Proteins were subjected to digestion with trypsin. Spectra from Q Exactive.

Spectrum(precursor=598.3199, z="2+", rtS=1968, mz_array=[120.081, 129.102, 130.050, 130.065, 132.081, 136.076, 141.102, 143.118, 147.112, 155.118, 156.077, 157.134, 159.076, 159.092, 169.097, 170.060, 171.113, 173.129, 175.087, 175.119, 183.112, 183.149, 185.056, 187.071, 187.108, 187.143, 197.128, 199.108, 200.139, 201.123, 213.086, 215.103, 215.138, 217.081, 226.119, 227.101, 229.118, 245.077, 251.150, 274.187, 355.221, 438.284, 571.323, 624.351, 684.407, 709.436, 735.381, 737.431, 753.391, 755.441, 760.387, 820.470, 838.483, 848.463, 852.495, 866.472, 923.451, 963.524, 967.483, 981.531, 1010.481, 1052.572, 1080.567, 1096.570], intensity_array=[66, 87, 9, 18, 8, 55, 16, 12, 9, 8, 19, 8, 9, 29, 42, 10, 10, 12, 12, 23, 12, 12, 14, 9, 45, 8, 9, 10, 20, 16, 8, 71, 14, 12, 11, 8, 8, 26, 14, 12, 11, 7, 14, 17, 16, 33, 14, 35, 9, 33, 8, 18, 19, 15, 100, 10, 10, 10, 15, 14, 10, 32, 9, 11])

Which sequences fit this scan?
VDEPPSPKQAK
How sure: 0.99

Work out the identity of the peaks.
147.112 = y1, 755.441 = y7, 852.495 = y8, 981.531 = y9, 1096.570 = y10, 215.103 = b2, 129.102 = y1-18, 200.139 = y2-18, 201.123 = y2-17, 737.431 = y7-18, 963.524 = y9-18, 187.108 = a2